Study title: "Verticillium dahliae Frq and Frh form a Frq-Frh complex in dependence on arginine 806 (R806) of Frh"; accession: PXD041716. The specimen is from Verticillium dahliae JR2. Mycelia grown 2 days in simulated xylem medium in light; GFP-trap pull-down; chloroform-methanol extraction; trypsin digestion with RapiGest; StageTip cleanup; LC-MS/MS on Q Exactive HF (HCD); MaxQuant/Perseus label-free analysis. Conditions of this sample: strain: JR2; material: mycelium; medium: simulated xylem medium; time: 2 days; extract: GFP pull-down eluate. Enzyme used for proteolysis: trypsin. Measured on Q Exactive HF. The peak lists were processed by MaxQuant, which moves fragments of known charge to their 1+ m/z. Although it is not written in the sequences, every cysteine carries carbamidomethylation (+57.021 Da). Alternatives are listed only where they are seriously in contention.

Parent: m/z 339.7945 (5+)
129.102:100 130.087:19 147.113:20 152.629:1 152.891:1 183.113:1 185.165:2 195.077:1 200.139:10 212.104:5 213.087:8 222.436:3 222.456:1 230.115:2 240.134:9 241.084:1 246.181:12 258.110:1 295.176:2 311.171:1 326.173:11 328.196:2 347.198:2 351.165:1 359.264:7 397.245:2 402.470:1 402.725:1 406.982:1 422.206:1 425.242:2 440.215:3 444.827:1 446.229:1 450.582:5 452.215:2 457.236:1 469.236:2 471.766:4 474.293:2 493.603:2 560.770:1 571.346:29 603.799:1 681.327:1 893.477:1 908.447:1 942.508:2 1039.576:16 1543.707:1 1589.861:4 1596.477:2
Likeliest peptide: AKQEAKPNEKPDLVK (prob. 99%)
Chemical formula: C74H127N21O24 | Mass error: -0.1 ppm | Explained intensity: 82% | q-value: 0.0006 | Protein match: 40S ribosomal protein S15 (BJF96_g7752, A0A2J8ES41) | Protein positions: 71-85 | Protein's organism: Verticillium dahliae | Neutral mass: 1693.936 Da | Residues whose order the peaks leave open: A1-K2, A5-K6, N8-K10
Peak identities: 129.10 [y1-H2O] | 130.09 [y1-NH3] | 147.11 [y1] | 183.11 [b2-NH3] | 200.14 [b2] | 212.10 [int(PN)] | 213.09 [int(PD)] | 230.12 [int(QE-CO)] | 246.18 [y2] | 258.11 [int(QE)] | 311.17 [b3-NH3] | 326.17 [int(PDL)] | 328.20 [b3] | 347.20 [y9+++] | 359.26 [y3] | 425.24 [int(PDLV)] | 440.22 [b4-NH3] | 446.23 [b12+++] | 457.24 [b4] | 471.77 [y8++] | 474.29 [y4] | 571.35 [y5] | 1039.58 [y9]